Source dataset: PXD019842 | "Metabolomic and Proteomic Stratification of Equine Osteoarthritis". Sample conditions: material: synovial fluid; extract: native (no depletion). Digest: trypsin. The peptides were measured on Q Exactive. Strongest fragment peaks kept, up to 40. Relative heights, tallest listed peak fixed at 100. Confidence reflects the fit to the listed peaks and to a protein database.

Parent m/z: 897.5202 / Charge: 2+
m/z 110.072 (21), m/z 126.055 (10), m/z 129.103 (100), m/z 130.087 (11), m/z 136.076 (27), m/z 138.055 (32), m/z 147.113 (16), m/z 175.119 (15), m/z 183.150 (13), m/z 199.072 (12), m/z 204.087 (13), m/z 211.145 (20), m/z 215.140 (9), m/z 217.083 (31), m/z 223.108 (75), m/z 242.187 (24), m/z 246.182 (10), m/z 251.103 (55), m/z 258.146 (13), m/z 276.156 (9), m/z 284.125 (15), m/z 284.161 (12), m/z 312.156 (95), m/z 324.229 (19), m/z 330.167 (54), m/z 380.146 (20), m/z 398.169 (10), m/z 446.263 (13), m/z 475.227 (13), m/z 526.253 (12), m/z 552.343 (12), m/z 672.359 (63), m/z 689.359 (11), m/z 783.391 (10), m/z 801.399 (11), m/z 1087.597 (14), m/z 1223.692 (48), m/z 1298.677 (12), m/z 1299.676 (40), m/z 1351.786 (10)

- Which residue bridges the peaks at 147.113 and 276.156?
  The residue mass of glutamate (E) is 129.043, which matches the gap of 129.043.

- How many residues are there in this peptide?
  It contains 16 residues.

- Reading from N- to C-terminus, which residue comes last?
  That is lysine (K).

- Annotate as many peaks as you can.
  147.113 → y1
276.156 → y2
446.263 → y4
672.359 → y6
801.399 → y7
1223.692 → y11
1351.786 → y12
217.083 → b2
330.167 → b3
129.103 → y1-H2O
130.087 → y1-NH3
258.146 → y2-H2O
783.391 → y7-H2O
199.072 → b2-H2O
312.156 → b3-H2O
284.125 → PEG internal
324.229 → PLL internal
526.253 → PEGLE internal
552.343 → PLLVE internal

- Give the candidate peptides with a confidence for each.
  DTIIKPLLVEPEGLEK
Estimated confidence: confident
Runners-up: n/a

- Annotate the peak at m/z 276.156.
  Peak at m/z 276.156, assigned y2: the last 2 residues (EK), charge 1+.

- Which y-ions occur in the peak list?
  y1, y2, y4, y6, y7, y11 and y12.

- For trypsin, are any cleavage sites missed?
  None were missed.